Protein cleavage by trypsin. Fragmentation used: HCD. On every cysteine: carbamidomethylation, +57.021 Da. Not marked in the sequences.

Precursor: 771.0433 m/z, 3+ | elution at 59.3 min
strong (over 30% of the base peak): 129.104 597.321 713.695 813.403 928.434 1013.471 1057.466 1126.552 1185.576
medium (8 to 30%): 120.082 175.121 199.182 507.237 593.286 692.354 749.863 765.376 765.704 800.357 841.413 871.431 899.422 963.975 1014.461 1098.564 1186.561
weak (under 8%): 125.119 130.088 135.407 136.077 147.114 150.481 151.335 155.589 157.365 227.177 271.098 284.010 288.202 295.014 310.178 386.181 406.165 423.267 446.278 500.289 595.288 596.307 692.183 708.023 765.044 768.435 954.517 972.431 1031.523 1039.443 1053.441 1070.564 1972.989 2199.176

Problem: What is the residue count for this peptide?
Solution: Peptide length = 19 residues.

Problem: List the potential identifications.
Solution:
- GDGRPWMVNIKEDTDFFQR | 0.99

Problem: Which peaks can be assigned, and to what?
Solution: 175.121 is y1 | 597.321 is y4 | 813.403 is y6 | 928.434 is y7 | 1057.466 is y8 | 1185.576 is y9 | 593.286 is y9^2+ | 713.695 is y17^3+ | 386.181 is b4 | 800.357 is b7 | 899.422 is b8 | 1013.471 is b9 | 507.237 is b9^2+ | 1126.552 is b10 | 692.354 is b12^2+ | 749.863 is b13^2+ | 1039.443 is y8-H2O | 871.431 is a8 | 1098.564 is a10 | 765.044 is precursor-H2O^3+ | 765.376 is precursor-NH3^3+ | 120.082 is immonium F | 765.704 is precursor-NH3^3+ isotope